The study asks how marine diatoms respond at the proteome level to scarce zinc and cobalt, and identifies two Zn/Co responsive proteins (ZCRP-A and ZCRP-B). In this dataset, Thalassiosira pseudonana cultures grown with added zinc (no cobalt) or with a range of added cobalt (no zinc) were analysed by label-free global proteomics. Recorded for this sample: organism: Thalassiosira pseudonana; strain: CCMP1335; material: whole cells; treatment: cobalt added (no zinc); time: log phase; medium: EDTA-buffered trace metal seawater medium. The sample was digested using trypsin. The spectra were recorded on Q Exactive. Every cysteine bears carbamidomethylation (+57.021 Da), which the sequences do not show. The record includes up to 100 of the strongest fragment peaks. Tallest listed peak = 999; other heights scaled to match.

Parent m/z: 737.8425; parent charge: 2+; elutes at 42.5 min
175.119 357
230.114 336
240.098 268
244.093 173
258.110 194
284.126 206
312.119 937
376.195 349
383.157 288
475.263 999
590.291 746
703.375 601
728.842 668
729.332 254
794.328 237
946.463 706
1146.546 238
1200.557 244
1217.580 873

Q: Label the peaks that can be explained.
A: y1 175.119, a2 230.114, b2-H2O 240.098, internal EN 244.093, b2 258.110, b3-NH3 312.119, y3 376.195, b4-NH3 383.157, y4 475.263, y5 590.291, y6 703.375, precursor-H2O^2+ 728.842, precursor-NH3^2+ 729.332, y8 946.463, y10 1146.546, y11-NH3 1200.557, y11 1217.580

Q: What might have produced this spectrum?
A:
1. QEAAENELDVSNR (prob. 0.99)

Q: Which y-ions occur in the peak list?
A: y1, y3, y4, y5, y6, y8, y10 and y11.

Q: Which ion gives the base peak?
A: It is y4 at m/z 475.263: the last 4 residues (VSNR), charge 1+.